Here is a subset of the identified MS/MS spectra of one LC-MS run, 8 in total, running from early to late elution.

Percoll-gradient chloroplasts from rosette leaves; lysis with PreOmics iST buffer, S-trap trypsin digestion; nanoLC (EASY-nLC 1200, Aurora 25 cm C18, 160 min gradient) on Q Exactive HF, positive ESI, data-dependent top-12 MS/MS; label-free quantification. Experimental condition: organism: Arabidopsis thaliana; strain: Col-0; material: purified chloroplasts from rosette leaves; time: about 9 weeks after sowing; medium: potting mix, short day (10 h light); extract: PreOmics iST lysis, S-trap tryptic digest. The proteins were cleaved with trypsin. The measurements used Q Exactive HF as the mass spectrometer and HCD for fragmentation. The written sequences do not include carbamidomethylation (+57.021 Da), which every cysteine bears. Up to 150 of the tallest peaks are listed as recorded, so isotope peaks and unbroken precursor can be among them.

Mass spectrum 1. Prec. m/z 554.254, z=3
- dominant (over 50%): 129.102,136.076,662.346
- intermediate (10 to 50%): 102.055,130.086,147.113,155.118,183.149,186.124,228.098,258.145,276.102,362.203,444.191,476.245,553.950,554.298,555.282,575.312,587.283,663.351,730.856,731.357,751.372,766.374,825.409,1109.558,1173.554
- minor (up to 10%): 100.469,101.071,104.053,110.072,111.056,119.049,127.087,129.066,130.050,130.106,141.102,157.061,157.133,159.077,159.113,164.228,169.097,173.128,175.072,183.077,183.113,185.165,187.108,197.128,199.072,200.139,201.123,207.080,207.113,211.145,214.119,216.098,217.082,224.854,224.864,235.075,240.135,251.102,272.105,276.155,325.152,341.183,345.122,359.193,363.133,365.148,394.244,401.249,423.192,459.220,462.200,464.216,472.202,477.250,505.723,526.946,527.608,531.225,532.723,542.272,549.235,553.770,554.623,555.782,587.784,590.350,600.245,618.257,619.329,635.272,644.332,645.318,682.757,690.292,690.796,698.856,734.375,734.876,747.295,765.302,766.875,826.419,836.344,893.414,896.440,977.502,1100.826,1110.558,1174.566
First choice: M(ox)QSVSSEAYSVNSQK, probability 99%
Peak annotations:
ion	m/z
y1	147.11
y3	362.20
y4	476.25
y5	575.31
y6	662.35
y7	825.41
y8	896.44
b2	276.10
b3	363.13
b4	462.20
b5	549.24
b7	765.30
b8	836.34
y1-H2O	129.10
y1-NH3	130.09
y2-NH3	258.15
y4-NH3	459.22
y6-H2O	644.33
y6-NH3	645.32
b3-H2O	345.12
b4-H2O	444.19
b5-H2O	531.23
b6-H2O	618.26
b7-H2O	747.30
SS-H2O internal	157.06
SV-CO internal	159.11
SV-H2O internal	169.10
SS internal	175.07
VN-CO internal	186.12
SV internal	187.11
SE-H2O internal	199.07
VN internal	214.12
QS internal	216.10
SE internal	217.08
YS internal	251.10
YSVN internal	464.22
immonium Q	101.07
immonium E	102.06
immonium M	104.05
immonium Y	136.08
y1-H2O M+1	130.11
y4 M+1	477.25
y6 M+1	663.35
y7 M+1	826.42

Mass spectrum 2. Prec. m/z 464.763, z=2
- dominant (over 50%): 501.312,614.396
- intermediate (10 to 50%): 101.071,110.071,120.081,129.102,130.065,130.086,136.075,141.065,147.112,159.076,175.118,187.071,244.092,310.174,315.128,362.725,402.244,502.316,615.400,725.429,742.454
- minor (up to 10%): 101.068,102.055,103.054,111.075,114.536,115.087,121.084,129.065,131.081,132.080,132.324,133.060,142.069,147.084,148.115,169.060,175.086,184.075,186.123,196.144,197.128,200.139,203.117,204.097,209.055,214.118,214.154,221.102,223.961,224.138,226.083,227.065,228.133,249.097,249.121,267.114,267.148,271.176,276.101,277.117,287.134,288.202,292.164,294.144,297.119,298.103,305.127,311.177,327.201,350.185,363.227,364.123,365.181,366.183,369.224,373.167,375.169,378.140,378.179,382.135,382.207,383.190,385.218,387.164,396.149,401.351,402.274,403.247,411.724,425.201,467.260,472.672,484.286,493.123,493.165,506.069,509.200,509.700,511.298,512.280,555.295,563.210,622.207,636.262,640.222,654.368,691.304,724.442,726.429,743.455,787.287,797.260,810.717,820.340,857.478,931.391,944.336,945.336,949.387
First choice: ADQIVNLR, probability 99%
Peak annotations:
ion	m/z
y1	175.12
y2	288.20
y3	402.24
y4	501.31
y5	614.40
y6	742.45
y7	857.48
b2	187.07
b3	315.13
y2-NH3	271.18
y3-NH3	385.22
y4-NH3	484.29
y6-NH3	725.43
b2-H2O	169.06
b3-H2O	297.12
b3-NH3	298.10
a2	159.08
a3	287.13
VN-CO internal	186.12
NL-CO internal	200.14
VN internal	214.12
NL internal	228.13
DQ internal	244.09
IVN internal	327.20
immonium Q	101.07
y3 M+1	403.25
y4 M+1	502.32
y5 M+1	615.40
y6-NH3 M+1	726.43
y6 M+1	743.46
Probable second peptide in the scan: M(ox)FFEEHEDYK/3 at m/z 464.19, with y1 147.11, y2 310.17, y3 425.20, y5 691.30, y6 820.34, y7 949.39

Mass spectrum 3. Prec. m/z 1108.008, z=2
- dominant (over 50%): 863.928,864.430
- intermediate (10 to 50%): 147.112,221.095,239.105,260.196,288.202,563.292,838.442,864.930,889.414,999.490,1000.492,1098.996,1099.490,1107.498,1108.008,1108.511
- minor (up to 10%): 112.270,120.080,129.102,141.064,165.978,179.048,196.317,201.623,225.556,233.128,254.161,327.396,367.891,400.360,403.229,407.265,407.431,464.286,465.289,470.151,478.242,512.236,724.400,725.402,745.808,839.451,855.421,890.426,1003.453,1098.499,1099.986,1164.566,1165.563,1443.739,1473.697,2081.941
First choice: QDEDPRPPDNPDNPYGFLK selected as M+1, probability 90%
Peak annotations:
ion	m/z
y1	147.11
y2	260.20
y3	407.27
y4	464.29
y6	724.40
y7	838.44
y10	1164.57
y13	1473.70
y15++	863.93
b13++	745.81
y1-H2O	129.10
y15-NH3++	855.42
b4-H2O	470.15
precursor-H2O++	1098.50
precursor-NH3++	1099.00
precursor++	1107.50
PR internal	254.16
PRPPD internal	563.29
immonium F	120.08
y4 M+1	465.29
y6 M+1	725.40
y7 M+1	839.45
y15++ M+1	864.43
y15++ M+2	864.93
precursor-NH3++ M+1	1099.49
precursor-NH3++ M+2	1099.99
precursor++ M+1	1108.01
precursor++ M+2	1108.51
y10 M+1	1165.56

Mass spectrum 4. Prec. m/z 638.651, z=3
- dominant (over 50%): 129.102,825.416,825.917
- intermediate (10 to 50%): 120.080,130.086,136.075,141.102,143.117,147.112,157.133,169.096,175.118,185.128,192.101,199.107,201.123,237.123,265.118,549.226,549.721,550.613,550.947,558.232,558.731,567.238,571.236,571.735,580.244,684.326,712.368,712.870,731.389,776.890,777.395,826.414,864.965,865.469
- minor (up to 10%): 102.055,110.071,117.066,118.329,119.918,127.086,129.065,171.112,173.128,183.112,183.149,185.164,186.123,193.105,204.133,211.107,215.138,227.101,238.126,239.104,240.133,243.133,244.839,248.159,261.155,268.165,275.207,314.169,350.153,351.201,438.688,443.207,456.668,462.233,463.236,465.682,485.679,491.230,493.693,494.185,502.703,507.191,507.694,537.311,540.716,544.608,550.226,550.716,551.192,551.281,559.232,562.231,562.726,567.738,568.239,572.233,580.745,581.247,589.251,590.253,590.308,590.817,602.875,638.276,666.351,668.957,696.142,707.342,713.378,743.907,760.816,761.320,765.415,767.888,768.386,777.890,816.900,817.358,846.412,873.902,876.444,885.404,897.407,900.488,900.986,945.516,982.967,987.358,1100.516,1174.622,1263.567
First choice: YTPEMLREEVEAYKR, probability 99%
Peak annotations:
ion	m/z
y1	175.12
y4	537.31
y5	666.35
y6	765.42
y9++	590.31
y11++	712.37
y12++	776.89
y13++	825.42
y13+++	550.61
b2	265.12
y7-H2O	876.44
y12-H2O++	767.89
y13-NH3++	816.90
a2	237.12
immonium E	102.06
immonium Y	136.08
a2 M+1	238.13
y13+++ M+1	550.95
y13+++ M+2	551.28
y11++ M+1	712.87
y11++ M+2	713.38
y12-H2O++ M+1	768.39
y12++ M+1	777.40
y12++ M+2	777.89
y13++ M+1	825.92
y13++ M+2	826.41

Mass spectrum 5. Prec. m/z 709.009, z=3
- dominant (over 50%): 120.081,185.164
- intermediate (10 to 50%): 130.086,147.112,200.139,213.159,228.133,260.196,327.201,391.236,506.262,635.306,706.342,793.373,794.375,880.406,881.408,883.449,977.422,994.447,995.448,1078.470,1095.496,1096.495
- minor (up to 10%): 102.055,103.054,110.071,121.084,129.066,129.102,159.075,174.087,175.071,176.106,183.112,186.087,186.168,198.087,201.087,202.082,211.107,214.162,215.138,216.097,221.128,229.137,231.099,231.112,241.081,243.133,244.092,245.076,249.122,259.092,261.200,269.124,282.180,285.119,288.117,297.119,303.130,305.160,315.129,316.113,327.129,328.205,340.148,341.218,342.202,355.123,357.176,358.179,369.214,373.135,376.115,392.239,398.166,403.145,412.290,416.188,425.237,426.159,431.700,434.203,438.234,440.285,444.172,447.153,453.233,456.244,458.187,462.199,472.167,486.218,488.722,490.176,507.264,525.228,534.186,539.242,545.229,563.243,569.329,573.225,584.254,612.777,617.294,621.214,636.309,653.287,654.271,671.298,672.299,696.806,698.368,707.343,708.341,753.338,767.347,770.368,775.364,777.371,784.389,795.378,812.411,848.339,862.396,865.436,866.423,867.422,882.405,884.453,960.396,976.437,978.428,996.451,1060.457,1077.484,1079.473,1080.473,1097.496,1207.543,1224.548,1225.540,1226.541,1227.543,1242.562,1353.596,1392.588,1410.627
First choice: VLNLEEGGAFTNSSAEDMLK, probability 99%
Peak annotations:
ion	m/z
y1	147.11
y2	260.20
y3	391.24
y4	506.26
y5	635.31
y6	706.34
y7	793.37
y8	880.41
y9	994.45
y10	1095.50
y11	1242.56
b2	213.16
b3	327.20
b4	440.29
b5	569.33
b6	698.37
b8	812.41
b9	883.45
y1-H2O	129.10
y1-NH3	130.09
y5-H2O	617.29
y7-H2O	775.36
y8-H2O	862.40
y8-H2O++	431.70
y9-H2O	976.44
y9-NH3	977.42
y9-H2O++	488.72
y10-H2O	1077.48
y10-NH3	1078.47
y10-H2O++	539.24
y11-H2O	1224.55
y11-NH3	1225.54
y11-H2O++	612.78
y13-NH3	1353.60
y14-NH3	1410.63
b9-H2O	865.44
b9-NH3	866.42
a2	185.16
a4	412.29
GA internal	129.07
SA internal	159.08
NS-CO internal	174.09
SS internal	175.07
GGA internal	186.09
TN-H2O internal	198.09
LN-CO internal	200.14
AE internal	201.09
NS internal	202.08
LE-CO internal	215.14
TN internal	216.10
FT-CO internal	221.13
LN internal	228.13
EE-CO internal	231.10
FT-H2O internal	231.11
EE-H2O internal	241.08
LE internal	243.13
EGG internal	244.09
ED internal	245.08
FT internal	249.12
EE internal	259.09
TNS-H2O internal	285.12
SAE internal	288.12
TNS internal	303.13
EGGA internal	315.13
EEG internal	316.11
LNL internal	341.22
NLE internal	357.18
EEGG internal	373.14
EDM internal	376.12
SAED internal	403.15
AFTN internal	434.20
AEDM internal	447.15
NLEE internal	486.22
immonium E	102.06
immonium F	120.08
immonium F M+1	121.08
a2 M+1	186.17
b2 M+1	214.16
LN internal M+1	229.14
y2 M+1	261.20
b3 M+1	328.21
NLE internal M+1	358.18
y3 M+1	392.24
y4 M+1	507.26
y5 M+1	636.31
y6 M+1	707.34
y6 M+2	708.34
y7 M+1	794.38
y7 M+2	795.38
b9-NH3 M+1	867.42
y8 M+1	881.41
y8 M+2	882.41
b9 M+1	884.45
y9-NH3 M+1	978.43
y9 M+1	995.45
y9 M+2	996.45
y10-NH3 M+1	1079.47
y10-NH3 M+2	1080.47
y10 M+1	1096.50
y10 M+2	1097.50
y11-NH3 M+1	1226.54
y11-NH3 M+2	1227.54

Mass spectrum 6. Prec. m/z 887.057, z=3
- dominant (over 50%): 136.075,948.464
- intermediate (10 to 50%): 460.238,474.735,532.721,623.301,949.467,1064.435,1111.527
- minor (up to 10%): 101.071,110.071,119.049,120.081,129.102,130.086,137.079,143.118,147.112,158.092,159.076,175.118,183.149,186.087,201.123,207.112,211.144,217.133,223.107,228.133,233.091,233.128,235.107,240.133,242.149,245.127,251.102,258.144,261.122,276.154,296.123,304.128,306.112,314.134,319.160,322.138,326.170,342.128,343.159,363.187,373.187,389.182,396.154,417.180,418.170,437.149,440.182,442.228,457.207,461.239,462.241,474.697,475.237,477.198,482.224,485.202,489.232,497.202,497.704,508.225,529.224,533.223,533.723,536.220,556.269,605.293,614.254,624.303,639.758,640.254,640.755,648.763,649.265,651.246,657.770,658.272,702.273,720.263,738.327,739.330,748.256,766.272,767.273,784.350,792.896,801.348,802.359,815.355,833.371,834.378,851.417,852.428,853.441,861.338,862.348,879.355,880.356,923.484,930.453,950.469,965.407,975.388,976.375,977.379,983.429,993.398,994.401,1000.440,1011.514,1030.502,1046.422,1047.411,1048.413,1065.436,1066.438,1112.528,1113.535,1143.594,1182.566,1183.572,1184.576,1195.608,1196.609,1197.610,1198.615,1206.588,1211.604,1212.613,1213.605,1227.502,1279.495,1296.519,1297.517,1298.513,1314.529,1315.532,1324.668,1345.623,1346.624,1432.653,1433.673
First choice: M(ox)GTMVDDINAYSYAYPLDYPSEK, probability 95%
Peak annotations:
ion	m/z
y1	147.11
y2	276.15
y3	363.19
y4	460.24
y5	623.30
y6	738.33
y7	851.42
y8	948.46
y8++	474.74
y9	1111.53
y9++	556.27
y10	1182.57
y11	1345.62
y12	1432.65
b3	306.11
b4	437.15
b5	536.22
b6	651.25
b7	766.27
b8	879.36
b9	993.40
b10	1064.44
b11	1227.50
b12	1314.53
y1-H2O	129.10
y1-NH3	130.09
y2-H2O	258.14
y4-H2O	442.23
y5-H2O	605.29
y8-H2O	930.45
b7-CH4SO	702.27
b7-H2O	748.26
b8-CH4SO	815.36
b8-H2O	861.34
b9-H2O	975.39
b9-NH3	976.38
b10-CH4SO	1000.44
b10-H2O	1046.42
b10-NH3	1047.41
b12-H2O	1296.52
a5	508.23
a9	965.41
NA-CO internal	158.09
GT internal	159.08
PL-CO internal	183.15
NA internal	186.09
AY-CO internal	207.11
PL internal	211.14
YS-CO internal	223.11
IN internal	228.13
YS-H2O internal	233.09
YP-CO internal	233.13
AY internal	235.11
YS internal	251.10
YP internal	261.12
PSE-H2O internal	296.12
AYS-H2O internal	304.13
PSE internal	314.13
AYS internal	322.14
PLD internal	326.17
DIN internal	343.16
GTMV internal	389.18
YPSE internal	477.20
AYSY internal	485.20
YPLD internal	489.23
immonium Y	136.08
immonium Y M+1	137.08
y4 M+1	461.24
y4 M+2	462.24
y8++ M+1	475.24
y5 M+1	624.30
y6 M+1	739.33
b7 M+1	767.27
y7 M+1	852.43
b8-H2O M+1	862.35
b8 M+1	880.36
y8 M+1	949.47
y8 M+2	950.47
b9-NH3 M+1	977.38
b9 M+1	994.40
b10-NH3 M+1	1048.41
b10 M+1	1065.44
b10 M+2	1066.44
y9 M+1	1112.53
y9 M+2	1113.54
y10 M+1	1183.57
y10 M+2	1184.58
b12-H2O M+1	1297.52
b12-H2O M+2	1298.51
b12 M+1	1315.53
y11 M+1	1346.62

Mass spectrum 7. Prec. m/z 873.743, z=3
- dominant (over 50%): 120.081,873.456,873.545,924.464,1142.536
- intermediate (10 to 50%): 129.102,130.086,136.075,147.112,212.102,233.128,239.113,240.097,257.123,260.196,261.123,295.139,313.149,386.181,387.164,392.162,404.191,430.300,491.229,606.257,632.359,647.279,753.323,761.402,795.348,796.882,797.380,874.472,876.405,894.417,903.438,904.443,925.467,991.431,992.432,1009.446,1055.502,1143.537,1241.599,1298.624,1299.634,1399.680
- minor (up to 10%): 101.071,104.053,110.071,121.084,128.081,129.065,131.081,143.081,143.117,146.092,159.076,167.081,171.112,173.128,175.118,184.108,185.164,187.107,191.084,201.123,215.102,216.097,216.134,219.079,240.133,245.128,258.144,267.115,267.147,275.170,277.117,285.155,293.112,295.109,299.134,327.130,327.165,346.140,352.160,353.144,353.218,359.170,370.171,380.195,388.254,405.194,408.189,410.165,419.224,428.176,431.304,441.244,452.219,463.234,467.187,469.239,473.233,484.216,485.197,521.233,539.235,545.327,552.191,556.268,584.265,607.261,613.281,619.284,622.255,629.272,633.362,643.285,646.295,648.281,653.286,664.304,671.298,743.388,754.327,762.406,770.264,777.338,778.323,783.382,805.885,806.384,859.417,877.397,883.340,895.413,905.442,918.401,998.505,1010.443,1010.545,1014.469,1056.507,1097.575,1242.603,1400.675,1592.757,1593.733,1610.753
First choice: QQFPYMVDPNTGVSMYESDGIIK, probability 99%
Peak annotations:
ion	m/z
y1	147.11
y2	260.20
y4	430.30
y5	545.33
y6	632.36
y7	761.40
y8	924.46
y9	1055.50
y10	1142.54
y11	1241.60
y12	1298.62
y13	1399.68
y15	1610.75
y15++	805.89
b2	257.12
b3	404.19
b5	664.30
b6	795.35
b7	894.42
b8	1009.45
y1-H2O	129.10
y1-NH3	130.09
y7-H2O	743.39
y15-H2O	1592.76
y15-NH3	1593.73
y15-H2O++	796.88
b2-H2O	239.11
b2-NH3	240.10
b3-H2O	386.18
b3-NH3	387.16
b4-NH3	484.22
b5-H2O	646.30
b5-NH3	647.28
b6-H2O	777.34
b6-NH3	778.32
b7-H2O	876.41
b8-H2O	991.43
a1	101.07
TG-CO internal	131.08
GI-CO internal	143.12
TG internal	159.08
GI internal	171.11
PN-CO internal	184.11
VS internal	187.11
SM-CO internal	191.08
PN internal	212.10
VD internal	215.10
NT internal	216.10
SM internal	219.08
PY-CO internal	233.13
TGV-H2O internal	240.13
FP internal	245.13
TGV internal	258.14
PY internal	261.12
YM-CO internal	267.12
YE internal	293.11
YM internal	295.11
PNT-H2O internal	295.14
PNT internal	313.15
DPN internal	327.13
MVD internal	346.14
PNTG internal	370.17
PYM internal	392.16
FPY internal	408.19
DPNT internal	428.18
PNTGV internal	469.24
PYMV internal	491.23
PNTGVS internal	556.27
PYMVD internal	606.26
immonium M	104.05
immonium F	120.08
immonium Y	136.08
immonium F M+1	121.08
b3 M+1	405.19
y4 M+1	431.30
PYMVD internal M+1	607.26
y6 M+1	633.36
b5-NH3 M+1	648.28
y7 M+1	762.41
y15-H2O++ M+1	797.38
y15++ M+1	806.38
b7 M+1	895.41
y8 M+1	925.47
b8-H2O M+1	992.43
b8 M+1	1010.44
y9 M+1	1056.51
y10 M+1	1143.54
y11 M+1	1242.60
y12 M+1	1299.63
y13 M+1	1400.68

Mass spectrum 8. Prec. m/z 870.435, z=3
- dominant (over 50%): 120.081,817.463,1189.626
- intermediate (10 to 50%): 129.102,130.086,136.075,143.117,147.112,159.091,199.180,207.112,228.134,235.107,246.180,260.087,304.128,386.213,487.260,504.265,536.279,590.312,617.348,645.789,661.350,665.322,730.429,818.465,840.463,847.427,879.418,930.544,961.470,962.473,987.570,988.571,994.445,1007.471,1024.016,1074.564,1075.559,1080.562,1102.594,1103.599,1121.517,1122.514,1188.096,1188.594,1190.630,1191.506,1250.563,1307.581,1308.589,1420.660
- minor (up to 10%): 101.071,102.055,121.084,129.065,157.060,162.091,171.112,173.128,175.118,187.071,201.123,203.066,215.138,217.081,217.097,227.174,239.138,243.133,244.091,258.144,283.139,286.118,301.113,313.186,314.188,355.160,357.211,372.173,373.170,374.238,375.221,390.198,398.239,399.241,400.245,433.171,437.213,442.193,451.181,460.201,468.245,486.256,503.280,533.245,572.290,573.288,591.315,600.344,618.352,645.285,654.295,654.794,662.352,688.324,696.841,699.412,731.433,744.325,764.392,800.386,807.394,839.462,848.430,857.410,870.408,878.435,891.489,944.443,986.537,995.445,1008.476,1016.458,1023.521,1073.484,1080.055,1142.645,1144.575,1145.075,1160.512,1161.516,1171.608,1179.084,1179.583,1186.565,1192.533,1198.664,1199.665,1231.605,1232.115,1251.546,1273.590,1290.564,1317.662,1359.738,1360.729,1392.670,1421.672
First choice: FSSELSRAENEGLSDGLSLIEEVK, probability 99%
Peak annotations:
ion	m/z
y1	147.11
y2	246.18
y3	375.22
y4	504.27
y5	617.35
y6	730.43
y7	817.46
y8	930.54
y9	987.57
y10	1102.59
y11	1189.63
y13	1359.74
y19++	1023.52
y20++	1080.06
y21++	1144.58
y22++	1188.10
y23++	1231.61
b2	235.11
b4	451.18
b7	807.39
b8	878.44
b9	1007.47
b10	1121.52
b11	1250.56
b12	1307.58
b12++	654.30
b13	1420.66
y1-H2O	129.10
y1-NH3	130.09
y3-H2O	357.21
y4-H2O	486.26
y11-H2O	1171.61
y22-H2O++	1179.08
y22-NH3++	1179.58
b2-H2O	217.10
b3-H2O	304.13
b4-H2O	433.17
b12-NH3	1290.56
b12-H2O++	645.29
b12-NH3++	645.79
a2	207.11
a13	1392.67
GL-CO internal	143.12
GL internal	171.11
LS-CO internal	173.13
EG internal	187.07
LI-CO internal	199.18
LS internal	201.12
SD internal	203.07
EL-CO internal	215.14
SE internal	217.08
LI internal	227.17
EL internal	243.13
EN internal	244.09
GLS internal	258.14
SDG internal	260.09
NEG internal	301.11
IEE internal	372.17
GLSD internal	373.17
immonium E	102.06
immonium F	120.08
immonium F M+1	121.08
y5 M+1	618.35
b12++ M+1	654.79
y6 M+1	731.43
y7 M+1	818.47
y9 M+1	988.57
b9 M+1	1008.48
y19++ M+1	1024.02
y20++ M+1	1080.56
y10 M+1	1103.60
b10 M+1	1122.51
y21++ M+1	1145.08
y22++ M+1	1188.59
y11 M+1	1190.63
y23++ M+1	1232.12
b12 M+1	1308.59
y13 M+1	1360.73
b13 M+1	1421.67